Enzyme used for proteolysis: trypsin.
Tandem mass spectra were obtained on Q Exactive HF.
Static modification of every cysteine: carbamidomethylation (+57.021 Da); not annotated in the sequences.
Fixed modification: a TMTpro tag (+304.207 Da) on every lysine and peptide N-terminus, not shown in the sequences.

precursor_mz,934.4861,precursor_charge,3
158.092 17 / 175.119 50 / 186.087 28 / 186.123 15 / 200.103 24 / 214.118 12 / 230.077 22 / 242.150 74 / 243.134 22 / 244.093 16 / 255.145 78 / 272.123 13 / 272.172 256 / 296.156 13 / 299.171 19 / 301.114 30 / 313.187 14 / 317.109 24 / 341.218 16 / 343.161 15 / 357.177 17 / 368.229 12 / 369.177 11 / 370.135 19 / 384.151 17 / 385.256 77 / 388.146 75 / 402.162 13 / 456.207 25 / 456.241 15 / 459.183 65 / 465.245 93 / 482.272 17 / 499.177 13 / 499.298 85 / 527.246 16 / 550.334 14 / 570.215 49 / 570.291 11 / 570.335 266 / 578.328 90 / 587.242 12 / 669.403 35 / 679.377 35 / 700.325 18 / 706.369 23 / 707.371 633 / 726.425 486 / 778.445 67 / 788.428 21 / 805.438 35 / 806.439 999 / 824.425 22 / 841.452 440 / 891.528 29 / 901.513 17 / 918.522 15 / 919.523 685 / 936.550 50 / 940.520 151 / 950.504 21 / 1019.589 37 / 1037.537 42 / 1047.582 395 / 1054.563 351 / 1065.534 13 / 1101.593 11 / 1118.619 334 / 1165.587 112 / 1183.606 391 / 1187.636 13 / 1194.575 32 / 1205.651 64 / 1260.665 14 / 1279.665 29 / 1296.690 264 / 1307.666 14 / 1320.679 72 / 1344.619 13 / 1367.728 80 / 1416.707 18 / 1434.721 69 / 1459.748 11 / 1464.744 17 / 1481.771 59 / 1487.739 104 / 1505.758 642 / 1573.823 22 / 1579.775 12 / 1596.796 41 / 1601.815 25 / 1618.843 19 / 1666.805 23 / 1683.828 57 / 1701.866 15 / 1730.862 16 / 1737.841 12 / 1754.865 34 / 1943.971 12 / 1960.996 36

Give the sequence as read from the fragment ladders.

Given a precursor m/z of 934.4861 and a charge of 3+, the neutral mass equals 2800.436 Da.

We read the y series from the C-terminus, starting from water plus a proton (19.018):
y1 175.119: +156.101 = R
y2 272.172: +97.053 = P
y3 385.256: +113.084 = L/I
y4 499.298: +114.042 = N
y5 570.335: +71.037 = A
y6 669.403: +99.068 = V
y7 726.425: +57.022 = G
y8 841.452: +115.027 = D
y9 940.520: +99.068 = V
y10 1054.563: +114.043 = N
y11 1183.606: +129.043 = E
y12 1296.690: +113.084 = L/I
y13 1367.728: +71.038 = A
y14 1481.771: +114.043 = N
y15 1596.796: +115.025 = D
y16 1683.828: +87.032 = S
y17 1754.865: +71.037 = A
Subtracting the last y ion from MH+: 1046.58 = an unread stretch

The b series goes from the N-terminus, and its starting value is a proton (1.007):
b1 465.245: +464.238 = C(+57.02) with the terminal +304.21
b2 578.328: +113.083 = L/I
b3 707.371: +129.043 = E
b4 806.439: +99.068 = V
b5 919.523: +113.084 = L/I
b6 1047.582: +128.059 = Q
b7 1118.619: +71.037 = A
b8 1205.651: +87.032 = S
b9 1320.679: +115.028 = D
b10 1434.721: +114.042 = N
b11 1505.758: +71.037 = A
b12 1618.843: +113.085 = L/I
b 1960.996: +342.153 = an unread stretch

The matching sequence is CLEVLQASDNALENVDGVANLPR, which has a calculated mass of 2800.435 Da. Telling L from I takes more than these masses.

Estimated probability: 0.99
Assigned peaks: 806.439 [b4+] | 919.523 [b5+] | 1505.758 [b11+] | 707.371 [b3+] | 726.425 [y7+] | 841.452 [y8+] | 1047.582 [b6+] | 1183.606 [y11+] | 1054.563 [y10+] | 1118.619 [b7+] | 570.335 [y5+] | 1296.690 [y12+] | 272.172 [y2+] | 940.520 [y9+] | 1165.587 [y11-H2O+] | 1487.739 [b11-H2O+] | 465.245 [b1+] | 578.328 [b2+] | 499.298 [y4+] | 1367.728 [y13+] | 255.145 [y2-NH3+] | 385.256 [y3+] | 388.146 [int ASDN] | 242.150 [int LQ] | 1320.679 [b9+] | 1434.721 [b10+] | 778.445 [a4+] | 1205.651 [b8+] | 1481.771 [y14+] | 1683.828 [y16+] | 175.119 [y1+] | 1037.537 [y10-NH3+] | 1596.796 [y15+] | 1019.589 [a6+] | 1960.996 [b15+] | 679.377 [a3+] | 669.403 [y6+] | 1754.865 [y17+] | 301.114 [int DNA] | 1279.665 [y12-NH3+] | 891.528 [a5+] | 186.087 [int NA] | 1601.815 [b12-NH3+] | 317.109 [int SDN] | 200.103 [int QA] | 1666.805 [y16-NH3+] | 824.425 [y8-NH3+] | 243.134 [int LE] | 230.077 [int DN] | 788.428 [b4-H2O+] | 299.171 [int NAL] | 1618.843 [b12+] | 1416.707 [b10-H2O+] | 901.513 [b5-H2O+] | 1464.744 [y14-NH3+] | 482.272 [y4-NH3+] | 357.177 [int LEN] | 158.092 [y1-NH3+] | 341.218 [int VLQ] | 1730.862 [b13-NH3+] | 244.093 [int EN] | 186.123 [int NV-CO] | 343.161 [int ENV] | 313.187 [int LQA] | 550.334 [a2+] | 402.162 [int QASD] | 1187.636 [b8-H2O+] | 272.123 [int VDG] | 1943.971 [b15-NH3+] | 214.118 [int NV] | 368.229 [y3-NH3+] | 1737.841 [y17-NH3+] | 1579.775 [y15-NH3+] | 1101.593 [b7-NH3+]